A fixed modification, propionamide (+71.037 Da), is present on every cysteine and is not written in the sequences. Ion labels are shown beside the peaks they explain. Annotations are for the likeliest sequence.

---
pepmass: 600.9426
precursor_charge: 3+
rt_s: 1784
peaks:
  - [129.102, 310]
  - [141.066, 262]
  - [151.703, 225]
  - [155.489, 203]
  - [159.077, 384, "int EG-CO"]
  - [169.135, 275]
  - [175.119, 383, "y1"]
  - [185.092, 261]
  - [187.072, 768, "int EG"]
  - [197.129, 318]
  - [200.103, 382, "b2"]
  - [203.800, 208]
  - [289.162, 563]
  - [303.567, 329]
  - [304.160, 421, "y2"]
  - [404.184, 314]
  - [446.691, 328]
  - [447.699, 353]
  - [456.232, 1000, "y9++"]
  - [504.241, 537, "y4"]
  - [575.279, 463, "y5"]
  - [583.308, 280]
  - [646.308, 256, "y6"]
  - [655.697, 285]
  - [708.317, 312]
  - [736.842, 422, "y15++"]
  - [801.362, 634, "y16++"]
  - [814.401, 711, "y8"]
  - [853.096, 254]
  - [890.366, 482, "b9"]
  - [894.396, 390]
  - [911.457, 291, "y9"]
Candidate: AQEGPGQAEPPAAAAEER and a sodium ion in place of a proton (+21.982 Da), position not fixed by the fragments (prob. 90%)
From protein: Na(+)/H(+) exchange regulatory cofactor NHE-RF1 (NHERF1, Q3SZK8); Protein positions: 113-130; Precursor neutral mass: 1799.806 Da

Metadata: Material from Bos taurus was analysed. Conditions of this sample: strain: German Holstein; material: kidney cortex and medulla; medium: total mixed ration, 15% crude protein. Proteins were digested with trypsin. Instrument: Q Exactive HF.